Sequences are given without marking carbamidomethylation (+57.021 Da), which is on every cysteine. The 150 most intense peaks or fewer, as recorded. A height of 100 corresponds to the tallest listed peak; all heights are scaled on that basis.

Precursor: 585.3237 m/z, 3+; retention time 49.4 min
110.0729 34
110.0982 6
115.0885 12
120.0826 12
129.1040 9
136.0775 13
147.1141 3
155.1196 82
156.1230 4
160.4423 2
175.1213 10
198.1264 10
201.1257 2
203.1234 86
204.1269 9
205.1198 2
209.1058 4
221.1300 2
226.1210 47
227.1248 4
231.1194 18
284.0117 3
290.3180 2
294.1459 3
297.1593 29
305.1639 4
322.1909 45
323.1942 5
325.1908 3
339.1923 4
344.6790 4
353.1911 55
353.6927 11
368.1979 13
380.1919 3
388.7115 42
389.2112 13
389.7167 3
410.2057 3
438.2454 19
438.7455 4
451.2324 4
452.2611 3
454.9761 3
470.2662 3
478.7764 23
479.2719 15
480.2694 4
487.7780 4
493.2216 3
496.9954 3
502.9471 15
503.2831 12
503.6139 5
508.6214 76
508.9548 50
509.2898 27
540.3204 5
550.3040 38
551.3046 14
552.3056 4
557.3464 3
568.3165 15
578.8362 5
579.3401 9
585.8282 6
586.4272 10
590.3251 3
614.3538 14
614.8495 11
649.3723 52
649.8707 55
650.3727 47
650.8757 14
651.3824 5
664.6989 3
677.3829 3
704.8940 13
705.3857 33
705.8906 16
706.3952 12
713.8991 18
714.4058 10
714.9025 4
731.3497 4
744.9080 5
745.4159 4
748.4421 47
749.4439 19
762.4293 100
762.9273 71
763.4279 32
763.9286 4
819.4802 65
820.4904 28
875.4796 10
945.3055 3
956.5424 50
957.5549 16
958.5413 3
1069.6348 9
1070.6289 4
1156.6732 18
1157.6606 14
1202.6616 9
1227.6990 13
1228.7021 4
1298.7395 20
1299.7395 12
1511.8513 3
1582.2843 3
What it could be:
  VMPQAASLHAVVVEFR (99%)
Modified residues: none; From protein: Protein arginine N-methyltransferase 7 (PRMT7, Q9NVM4); Observed mass: 1752.949 Da; Order taken from the database: none
Assigned peaks:
175.1213	y1
322.1909	y2
451.2324	y3
226.1210	y3²⁺
550.3040	y4
649.3723	y5
325.1908	y5²⁺
748.4421	y6
819.4802	y7
956.5424	y8
478.7764	y8²⁺
1069.6348	y9
1156.6732	y10
578.8362	y10²⁺
1227.6990	y11
614.3538	y11²⁺
1298.7395	y12
649.8707	y12²⁺
713.8991	y13²⁺
762.4293	y14²⁺
508.6214	y14³⁺
552.3056	y15³⁺
231.1194	b2
305.1639	y2-NH3
470.2662	y8-NH3²⁺
704.8940	y13-H2O²⁺
705.3857	y13-NH3²⁺
203.1234	a2
201.1257	int SL
209.1058	int HA
297.1593	int PQA
368.1979	int PQAA
568.3165	int PQAASL
110.0729	Imm-H
120.0826	Imm-F
204.1269	a2 M+1
323.1942	y2 M+1
508.9548	y14³⁺ M+1
509.2898	y14³⁺ M+2
551.3046	y4 M+1
650.3727	y12²⁺ M+1
650.8757	y12²⁺ M+2
651.3824	y12²⁺ M+3
705.8906	y13-NH3²⁺ M+1
706.3952	y13-NH3²⁺ M+2
714.4058	y13²⁺ M+1
714.9025	y13²⁺ M+2
749.4439	y6 M+1
762.9273	y14²⁺ M+1
763.4279	y14²⁺ M+2
763.9286	y14²⁺ M+3
820.4904	y7 M+1
1070.6289	y9 M+1
1228.7021	y11 M+1
1299.7395	y12 M+1

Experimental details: Biological source: Homo sapiens. For these spectra the fragmentation method was HCD.